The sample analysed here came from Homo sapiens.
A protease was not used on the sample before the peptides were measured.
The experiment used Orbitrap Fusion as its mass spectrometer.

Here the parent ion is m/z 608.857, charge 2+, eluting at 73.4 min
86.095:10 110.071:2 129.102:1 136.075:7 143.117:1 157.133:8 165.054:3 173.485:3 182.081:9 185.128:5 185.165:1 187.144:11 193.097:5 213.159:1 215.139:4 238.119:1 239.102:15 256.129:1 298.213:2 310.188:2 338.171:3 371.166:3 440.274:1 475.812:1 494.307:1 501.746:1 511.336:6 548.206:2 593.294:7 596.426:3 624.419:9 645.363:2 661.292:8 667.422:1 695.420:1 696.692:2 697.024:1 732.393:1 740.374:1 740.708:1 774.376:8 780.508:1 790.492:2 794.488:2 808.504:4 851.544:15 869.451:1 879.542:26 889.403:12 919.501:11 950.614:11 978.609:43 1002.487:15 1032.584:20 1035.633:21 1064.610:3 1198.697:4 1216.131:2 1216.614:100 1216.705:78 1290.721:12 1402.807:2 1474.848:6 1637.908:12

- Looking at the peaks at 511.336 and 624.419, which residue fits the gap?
  The difference is 113.083, which corresponds to leucine or isoleucine (L/I), residue mass 113.084.

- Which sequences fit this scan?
  1) ALLGRIPSAVGY (99%)

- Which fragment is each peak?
  182.081 (y1+) | 239.102 (y2+) | 338.171 (y3+) | 593.294 (y6+) | 919.501 (y9+) | 1032.584 (y10+) | 185.128 (b2+) | 298.213 (b3+) | 511.336 (b5+) | 624.419 (b6+) | 808.504 (b8+) | 879.542 (b9+) | 440.274 (b9++) | 978.609 (b10+) | 1035.633 (b11+) | 494.307 (b5-NH3+) | 790.492 (b8-H2O+) | 157.133 (a2+) | 596.426 (a6+) | 780.508 (a8+) | 851.544 (a9+) | 950.614 (a10+) | 1216.705 (prec+) | 238.119 (internal PSA-H2O) | 256.129 (internal PSA) | 86.095 (immonium L/I) | 136.075 (immonium Y)

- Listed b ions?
  b2, b3, b5, b6, b8, b9, b10 and b11.

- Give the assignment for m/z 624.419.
  m/z 624.419 is due to b6+, that is, the first 6 residues (ALLGRI), charge 1+.